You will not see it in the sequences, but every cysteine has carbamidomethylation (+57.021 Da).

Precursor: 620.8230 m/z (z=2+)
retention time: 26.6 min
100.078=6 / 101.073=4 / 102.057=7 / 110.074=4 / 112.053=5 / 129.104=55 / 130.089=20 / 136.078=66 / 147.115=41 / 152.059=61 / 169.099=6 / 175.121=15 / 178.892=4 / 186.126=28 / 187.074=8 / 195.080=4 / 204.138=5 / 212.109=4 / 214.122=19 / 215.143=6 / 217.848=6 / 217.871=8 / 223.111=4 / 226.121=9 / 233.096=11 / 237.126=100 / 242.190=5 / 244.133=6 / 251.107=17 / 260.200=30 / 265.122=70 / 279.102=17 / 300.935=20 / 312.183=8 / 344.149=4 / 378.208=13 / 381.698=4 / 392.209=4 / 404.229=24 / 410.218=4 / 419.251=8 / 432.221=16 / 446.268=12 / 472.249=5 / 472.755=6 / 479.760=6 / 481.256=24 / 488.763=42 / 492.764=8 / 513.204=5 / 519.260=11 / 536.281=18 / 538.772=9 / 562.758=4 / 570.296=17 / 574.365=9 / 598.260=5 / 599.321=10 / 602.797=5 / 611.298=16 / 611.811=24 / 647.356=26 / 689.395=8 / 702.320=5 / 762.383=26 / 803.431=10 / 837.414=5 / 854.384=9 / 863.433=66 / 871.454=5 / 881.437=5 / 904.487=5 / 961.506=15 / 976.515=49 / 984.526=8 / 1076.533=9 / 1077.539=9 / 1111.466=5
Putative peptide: TYLTN[+0.9840]KDTQR (prob. 99%)
Modifications: deamidation on N5
Molecular formula: C52H85N15O20
Theoretical neutral mass: 1239.6095 Da
Mass error: +17.7 ppm
Backbone bonds with an ion: 8 of 9
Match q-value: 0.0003
Protein match: Phospholipase (CKN69_10900, A0A7Z8CXG0)
Protein positions: 301-310
Taxon: Carnobacterium divergens
Neutral mass: 1239.631 Da
Interpreted peaks:
101.07  immonium Q
136.08  immonium Y
175.12  y1
215.14  internal LT
237.13  a2
244.13  internal N[+0.9840]K
265.12  b2
378.21  b3
381.70  y6²⁺
404.23  y3
432.22  y7²⁺
479.76  y8-H2O²⁺
488.76  y8²⁺
519.26  y4
570.30  y9²⁺
611.81  p-H2O²⁺
647.36  y5
762.38  y6
837.41  b7
863.43  y7
976.52  y8

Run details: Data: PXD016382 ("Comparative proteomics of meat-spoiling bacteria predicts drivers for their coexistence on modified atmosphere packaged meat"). Conditions of this sample: material: bacterial cells; medium: meat simulation medium; time: exponential growth phase. The peptides result from digestion with trypsin. Spectra from Q Exactive HF-X, fragmentation method HCD.